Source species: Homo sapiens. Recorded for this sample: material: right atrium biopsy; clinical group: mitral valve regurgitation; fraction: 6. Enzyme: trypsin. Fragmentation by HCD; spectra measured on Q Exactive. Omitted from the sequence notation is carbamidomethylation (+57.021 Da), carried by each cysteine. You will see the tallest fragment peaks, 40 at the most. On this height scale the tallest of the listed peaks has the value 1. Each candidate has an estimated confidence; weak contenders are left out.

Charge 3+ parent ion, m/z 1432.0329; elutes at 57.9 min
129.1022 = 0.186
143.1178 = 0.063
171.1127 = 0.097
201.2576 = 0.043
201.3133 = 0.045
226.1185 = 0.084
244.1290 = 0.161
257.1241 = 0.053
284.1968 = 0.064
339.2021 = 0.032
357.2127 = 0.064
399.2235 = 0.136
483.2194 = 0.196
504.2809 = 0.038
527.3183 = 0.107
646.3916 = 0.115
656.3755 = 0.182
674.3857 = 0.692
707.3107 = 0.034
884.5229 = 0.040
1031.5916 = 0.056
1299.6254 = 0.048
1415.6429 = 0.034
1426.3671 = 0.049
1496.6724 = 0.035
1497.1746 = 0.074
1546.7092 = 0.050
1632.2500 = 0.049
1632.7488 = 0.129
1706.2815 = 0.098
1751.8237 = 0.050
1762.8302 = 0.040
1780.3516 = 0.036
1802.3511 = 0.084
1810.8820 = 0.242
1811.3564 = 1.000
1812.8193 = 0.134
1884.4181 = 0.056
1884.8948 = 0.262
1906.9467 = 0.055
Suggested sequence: GLLDKFPLFTAVYQICYESRPVQEMLSCLQSHPEHT, 90%
Mods: only the fixed ones; Molecular formula: C192H293N49O57S3; Precursor error: +1.7 ppm; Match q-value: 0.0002; Protein: Glycerol-3-phosphate dehydrogenase 1-like protein (GPD1L, Q8N335); Observed mass: 4293.077 Da
Fragment annotation:
129.1022 = 0.186 ?
143.1178 = 0.063 a2+
171.1127 = 0.097 b2+
201.2576 = 0.043 ?
201.3133 = 0.045 ?
226.1185 = 0.084 ?
244.1290 = 0.161 internal DK
257.1241 = 0.053 y2+
284.1968 = 0.064 b3+
339.2021 = 0.032 ?
357.2127 = 0.064 internal LDK
399.2235 = 0.136 b4+
483.2194 = 0.196 y4+
504.2809 = 0.038 internal LDKF
527.3183 = 0.107 b5+
646.3916 = 0.115 a6+
656.3755 = 0.182 b6-H2O+
674.3857 = 0.692 b6+
707.3107 = 0.034 y6+
884.5229 = 0.040 b8+
1031.5916 = 0.056 b9+
1299.6254 = 0.048 ?
1415.6429 = 0.034 ?
1426.3671 = 0.049 parent-NH3+++
1496.6724 = 0.035 y24++
1497.1746 = 0.074 y24++ M+1
1546.7092 = 0.050 ?
1632.2500 = 0.049 y27++
1632.7488 = 0.129 y27++ M+1
1706.2815 = 0.098 ?
1751.8237 = 0.050 ?
1762.8302 = 0.040 ?
1780.3516 = 0.036 ?
1802.3511 = 0.084 y30-NH3++
1810.8820 = 0.242 ?
1811.3564 = 1.000 ?
1812.8193 = 0.134 ?
1884.4181 = 0.056 ?
1884.8948 = 0.262 ?
1906.9467 = 0.055 ?